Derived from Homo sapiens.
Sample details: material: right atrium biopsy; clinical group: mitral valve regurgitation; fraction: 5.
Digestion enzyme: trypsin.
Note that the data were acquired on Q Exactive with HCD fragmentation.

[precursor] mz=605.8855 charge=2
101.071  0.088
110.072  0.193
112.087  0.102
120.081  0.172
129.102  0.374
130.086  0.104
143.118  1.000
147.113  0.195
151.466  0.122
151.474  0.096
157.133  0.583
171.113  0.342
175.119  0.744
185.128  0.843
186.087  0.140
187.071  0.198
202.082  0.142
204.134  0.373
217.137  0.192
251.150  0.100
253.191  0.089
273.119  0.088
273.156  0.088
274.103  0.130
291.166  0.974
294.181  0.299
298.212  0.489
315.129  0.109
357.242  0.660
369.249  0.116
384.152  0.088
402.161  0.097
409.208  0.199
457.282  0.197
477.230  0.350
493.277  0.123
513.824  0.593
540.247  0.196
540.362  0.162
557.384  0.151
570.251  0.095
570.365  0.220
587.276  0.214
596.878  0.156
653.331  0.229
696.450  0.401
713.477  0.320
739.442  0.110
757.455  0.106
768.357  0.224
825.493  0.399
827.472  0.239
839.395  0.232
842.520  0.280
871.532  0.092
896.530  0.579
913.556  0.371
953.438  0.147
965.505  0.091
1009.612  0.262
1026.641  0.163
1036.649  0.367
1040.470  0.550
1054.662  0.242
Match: ALLAEGVILRR (high, 99%)
Molecular formula: C54H99N17O14
Intensity explained: 48%
Species: Homo sapiens
Residues whose order the peaks leave open: G6-V7, I8-R10
Peaks accounted for: y1 at 175.119 | y4 at 557.384 | y6 at 713.477 | y6(2+) at 357.242 | y7 at 842.520 | y8 at 913.556 | y8(2+) at 457.282 | y9 at 1026.641 | y9(2+) at 513.824 | y10(2+) at 570.365 | b2 at 185.128 | b3 at 298.212 | b4 at 369.249 | b10 at 1036.649 | y4-17 at 540.362 | y6-17 at 696.450 | y7-17 at 825.493 | y8-17 at 896.530 | y9-17 at 1009.612 | a2 at 157.133 | p-18(2+) at 596.878 | internal-EG at 187.071 | imm R-17 at 112.087